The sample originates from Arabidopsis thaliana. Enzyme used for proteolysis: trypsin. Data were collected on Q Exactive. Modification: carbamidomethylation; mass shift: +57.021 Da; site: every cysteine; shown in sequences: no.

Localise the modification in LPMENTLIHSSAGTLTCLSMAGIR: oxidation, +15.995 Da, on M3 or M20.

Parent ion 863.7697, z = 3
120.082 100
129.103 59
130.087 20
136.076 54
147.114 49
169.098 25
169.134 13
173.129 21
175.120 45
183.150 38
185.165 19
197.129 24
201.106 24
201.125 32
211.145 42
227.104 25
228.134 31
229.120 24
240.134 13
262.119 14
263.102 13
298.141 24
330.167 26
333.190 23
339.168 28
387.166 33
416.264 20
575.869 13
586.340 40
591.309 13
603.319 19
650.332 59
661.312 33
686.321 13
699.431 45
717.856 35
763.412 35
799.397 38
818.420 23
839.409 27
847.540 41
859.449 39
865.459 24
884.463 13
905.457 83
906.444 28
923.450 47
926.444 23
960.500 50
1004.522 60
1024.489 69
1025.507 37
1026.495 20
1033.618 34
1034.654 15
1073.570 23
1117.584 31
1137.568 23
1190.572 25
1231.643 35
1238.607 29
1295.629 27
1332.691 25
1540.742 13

Site assignment: M20 (LPMENTLIHSSAGTLTCLSM[+15.9949]AGIR). Supporting ion data: y6+ at 650.332, y8+ at 923.450 and y9+ at 1024.489. Fit: M20, not M3.

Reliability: 99%
Assigned peaks: 175.120 (y1+), 183.150 (a2+), 211.145 (b2+), 416.264 (y4+), 650.332 (y6+), 686.321 (b6+), 717.856 (b14-H2O++), 763.412 (y7+), 799.397 (b7+), 839.409 (y16++), 859.449 (y8-CH4SO+), 923.450 (y8+), 960.500 (y9-CH4SO+), 1024.489 (y9+), 1137.568 (y10+), 1231.643 (y12-CH4SO+), 1238.607 (y11+), 1295.629 (y12+), 1540.742 (y15+)